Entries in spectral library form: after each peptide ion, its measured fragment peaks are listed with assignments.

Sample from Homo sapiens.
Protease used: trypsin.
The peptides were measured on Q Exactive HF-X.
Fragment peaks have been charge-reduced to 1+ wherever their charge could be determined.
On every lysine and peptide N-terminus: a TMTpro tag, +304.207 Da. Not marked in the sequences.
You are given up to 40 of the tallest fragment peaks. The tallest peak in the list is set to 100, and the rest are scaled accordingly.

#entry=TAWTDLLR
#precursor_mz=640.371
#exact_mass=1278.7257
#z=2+
peak_mz   int       assignment
-----------------------------
110.07    36
116.07    5
120.08    21
136.08    11
158.09    8         y1-NH3
159.09    6         imm W
175.12    56        y1
183.15    5
230.17    15
232.18    4
233.18    6
271.18    11        y2-NH3
288.20    7         y2
300.44    5
305.21    20        cleaved tag
321.21    4
323.23    27
329.13    4
378.27    22        a1
390.30    4
401.29    56        y3
404.28    5
406.26    9         b1
418.30    11
440.28    6
451.32    19
477.30    10        b2
617.36    6         y5
652.36    5
663.38    6         b3
874.48    8         y7
879.46    31        b5
992.54    5         b6
1080.59   5
1101.57   13
1106.59   15
1118.59   75
1123.61   100
1149.60   6
1279.73   50        prec
Reliability: 99%

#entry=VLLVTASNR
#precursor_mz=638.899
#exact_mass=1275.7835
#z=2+
peak_mz   int       assignment
-----------------------------
110.07    21
112.09    4         imm R-NH3
120.08    4
136.08    12
158.09    5         y1-NH3
159.09    3
175.12    25        y1
230.17    11
233.18    3
272.14    5         y2-NH3
305.21    15        cleaved tag
323.22    12
342.14    3
359.17    3         y3-NH3
376.29    6         a1
388.29    3
404.28    18        b1
418.30    3
447.23    4         y4
451.32    14
490.29    4
517.37    12        b2
548.28    4         y5
605.32    5
630.45    15        b3
647.35    5         y6
729.52    7         b4
760.43    5         y7
830.57    3         b5
873.52    13        y8
972.58    3
1044.62   4
1047.63   5
1098.63   9
1103.65   15
1115.65   61
1121.67   100
1144.65   5
1148.66   4
1276.79   50        prec
Reliability: 99%

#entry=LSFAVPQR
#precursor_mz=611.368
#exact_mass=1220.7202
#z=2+
peak_mz   int       assignment
-----------------------------
110.07    17
112.09    3         imm R-NH3
115.09    3
116.07    2
120.08    4         imm F
158.09    3         y1-NH3
175.12    25        y1
226.12    11
230.17    5
243.15    3
286.15    4         y2-NH3
305.21    6         cleaved tag
306.14    5         int SFA
323.22    4
340.20    3
366.18    5
383.20    23        y3-NH3
390.30    5         a1
400.23    18        y3
418.30    8         b1
451.32    2
499.30    3         y4
505.33    5         b2
532.34    5
570.34    3         y5
634.39    2         b3-H2O
638.39    3
652.40    10        b3
666.38    3
717.40    4         y6
723.44    20        b4
804.44    8         y7
822.51    9         b5
992.56    5
1043.57   5
1049.59   13
1060.59   46
1065.60   100
1093.60   4
1221.73   25        prec
Reliability: 99%